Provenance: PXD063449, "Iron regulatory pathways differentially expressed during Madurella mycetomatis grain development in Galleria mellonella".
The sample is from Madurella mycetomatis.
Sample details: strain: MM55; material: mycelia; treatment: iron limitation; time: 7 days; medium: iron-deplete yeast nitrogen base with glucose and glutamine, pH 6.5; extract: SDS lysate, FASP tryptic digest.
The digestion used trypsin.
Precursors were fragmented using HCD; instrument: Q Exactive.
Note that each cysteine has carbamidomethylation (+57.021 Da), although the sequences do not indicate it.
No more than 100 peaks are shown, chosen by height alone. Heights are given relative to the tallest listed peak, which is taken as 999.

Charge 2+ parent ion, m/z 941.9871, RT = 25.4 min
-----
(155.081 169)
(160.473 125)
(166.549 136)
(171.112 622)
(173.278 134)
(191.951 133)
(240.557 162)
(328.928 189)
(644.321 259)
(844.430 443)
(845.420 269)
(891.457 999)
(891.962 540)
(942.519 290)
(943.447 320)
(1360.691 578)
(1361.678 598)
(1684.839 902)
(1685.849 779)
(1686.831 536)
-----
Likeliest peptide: TPPGGISTTNLTVSHSASR
Match confidence: high, 90%
Modifications: none | Elemental formula: C78H131N25O29 | Share of listed intensity explained: 65% | Protein match: Inorganic pyrophosphatase (MMYC01_205040, A0A175W3S0) | Position in protein: 374-392 | Precursor neutral mass: 1881.960 Da
Fragment ions:
- 155.081: int. PG
- 171.112: a2
- 644.321: y6
- 844.430: y8
- 891.457: y18(2+)
- 891.962: y18(2+)+i
- 1360.691: y13
- 1684.839: y17
- 1685.849: y17+i